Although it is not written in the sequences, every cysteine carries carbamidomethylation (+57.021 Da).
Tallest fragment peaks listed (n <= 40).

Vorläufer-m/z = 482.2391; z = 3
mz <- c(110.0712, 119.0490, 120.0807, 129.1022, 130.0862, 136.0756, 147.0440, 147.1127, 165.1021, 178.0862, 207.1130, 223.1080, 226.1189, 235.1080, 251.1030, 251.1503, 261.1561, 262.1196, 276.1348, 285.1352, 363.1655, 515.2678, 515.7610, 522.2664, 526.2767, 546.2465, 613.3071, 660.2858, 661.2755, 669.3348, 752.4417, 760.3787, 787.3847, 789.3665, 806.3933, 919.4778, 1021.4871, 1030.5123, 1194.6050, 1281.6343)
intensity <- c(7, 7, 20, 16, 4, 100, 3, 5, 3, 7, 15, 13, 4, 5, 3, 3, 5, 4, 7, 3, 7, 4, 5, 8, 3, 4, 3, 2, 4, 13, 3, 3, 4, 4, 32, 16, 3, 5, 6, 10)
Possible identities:
  YSFQIHFNFNK [99%]
PTMs: none | Calculated mass: 1443.6935 Da | Matched intensity: 86% | Measured neutral mass: 1443.695 Da | Residues whose order the peaks leave open: F3-Q4, N8-F9
Peak assignments:
  147.1127 y1
  261.1561 y2
  522.2664 y4
  669.3348 y5
  806.3933 y6
  919.4778 y7
  1194.6050 y9
  1281.6343 y10
  251.1030 b2
  129.1022 y1-H2O
  130.0862 y1-NH3
  789.3665 y6-NH3
  1030.5123 y8-NH3
  515.7610 y8-NH3^2+
  223.1080 a2
  207.1130 SF-CO internal
  235.1080 SF internal
  251.1503 IH internal
  262.1196 FN internal
  276.1348 FQ internal
  285.1352 HF internal
  363.1655 SFQ internal
  526.2767 FQIH internal
  546.2465 HFNF internal
  110.0712 imm. H
  120.0807 imm. F
  136.0756 imm. Y

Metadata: Digestion was done with trypsin. Run on Orbitrap Exploris 480.